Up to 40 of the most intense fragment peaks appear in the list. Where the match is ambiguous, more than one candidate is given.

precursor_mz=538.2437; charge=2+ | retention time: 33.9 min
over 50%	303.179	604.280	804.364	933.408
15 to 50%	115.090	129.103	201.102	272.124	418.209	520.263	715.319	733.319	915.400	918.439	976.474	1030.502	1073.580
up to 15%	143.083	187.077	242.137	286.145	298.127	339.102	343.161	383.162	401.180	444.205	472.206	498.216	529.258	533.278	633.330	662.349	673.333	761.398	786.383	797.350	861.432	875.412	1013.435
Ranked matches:
1. AAEAEWDQR (confidence 99%)
Mods: none | Calculated mass: 1074.4730 Da | Cleavages seen: 6 of 8 | Residues the ladder does not order: Q8-R9
Marked peaks: 303.18 y2 +QR, 418.21 y3 +D, 604.28 y4 +W, 733.32 y5 +E, 804.36 y6 +A, 933.41 y7 +E, 143.08 b2 +AA, 272.12 b3 +E, 343.16 b4 +A, 472.21 b5 +E, 401.18 y3-17, 715.32 y5-18, 915.40 y7-18

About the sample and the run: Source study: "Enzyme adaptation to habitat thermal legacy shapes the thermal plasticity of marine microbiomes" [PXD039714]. Native proteomes of marine sediment microbial communities from sites along a latitudinal temperature gradient were analysed by shotgun proteomics. The study asks whether enzyme thermal adaptation to habitat temperature (mean annual temperature and variability) explains microbiome thermal plasticity. Sample conditions: organism: marine sediment microbial community; material: marine sediment proteome. The digest was prepared with trypsin. Note that the instrument was TripleTOF 5600.